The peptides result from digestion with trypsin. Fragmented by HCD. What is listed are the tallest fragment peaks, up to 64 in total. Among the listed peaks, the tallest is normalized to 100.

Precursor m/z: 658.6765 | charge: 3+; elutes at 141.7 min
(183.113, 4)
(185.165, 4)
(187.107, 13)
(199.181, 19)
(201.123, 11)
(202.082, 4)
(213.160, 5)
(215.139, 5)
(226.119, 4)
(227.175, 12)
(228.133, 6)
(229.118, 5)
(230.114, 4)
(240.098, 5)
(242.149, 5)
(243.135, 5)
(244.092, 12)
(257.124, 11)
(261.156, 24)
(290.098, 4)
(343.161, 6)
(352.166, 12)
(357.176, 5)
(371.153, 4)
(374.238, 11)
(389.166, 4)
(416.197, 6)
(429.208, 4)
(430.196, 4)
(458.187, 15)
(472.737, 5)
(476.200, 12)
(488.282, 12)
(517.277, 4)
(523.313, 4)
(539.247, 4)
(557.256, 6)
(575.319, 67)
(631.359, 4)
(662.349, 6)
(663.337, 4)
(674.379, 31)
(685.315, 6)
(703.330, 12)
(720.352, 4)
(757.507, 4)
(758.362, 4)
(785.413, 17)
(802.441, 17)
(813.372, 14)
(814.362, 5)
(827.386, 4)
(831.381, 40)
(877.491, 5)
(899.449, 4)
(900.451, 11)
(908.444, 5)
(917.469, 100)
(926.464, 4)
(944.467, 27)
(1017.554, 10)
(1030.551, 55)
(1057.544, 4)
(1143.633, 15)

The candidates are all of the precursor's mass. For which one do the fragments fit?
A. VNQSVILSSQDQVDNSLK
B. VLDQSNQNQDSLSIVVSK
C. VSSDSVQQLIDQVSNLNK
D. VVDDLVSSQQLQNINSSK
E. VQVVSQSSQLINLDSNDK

C, namely VSSDSVQQLIDQVSNLNK.

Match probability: 99%
Peaks accounted for: b2 at 187.107, int(LI-CO) at 199.181, int(ID-CO) at 201.123, int(SN) at 202.082, int(LI) at 227.175, int(VQ) at 228.133, int(ID) at 229.118, int(QL) at 242.149, int(DQ) at 244.092, int(QQ) at 257.124, y2 at 261.156, int(SSD) at 290.098, int(DQV) at 343.161, int(IDQ) at 357.176, b4-H2O at 371.153, y3 at 374.238, b4 at 389.166, int(QVSN) at 429.208, int(DSVQ) at 430.196, b5-H2O at 458.187, b5 at 476.200, y4 at 488.282, b6-H2O at 557.256, y5 at 575.319, y6 at 674.379, b7-H2O at 685.315, b7 at 703.330, y7-NH3 at 785.413, y7 at 802.441, b8-H2O at 813.372, b8-NH3 at 814.362, b8 at 831.381, y8-H2O at 899.449, y8-NH3 at 900.451, y8 at 917.469, b9-H2O at 926.464, b9 at 944.467, y9 at 1030.551, b10 at 1057.544, y10 at 1143.633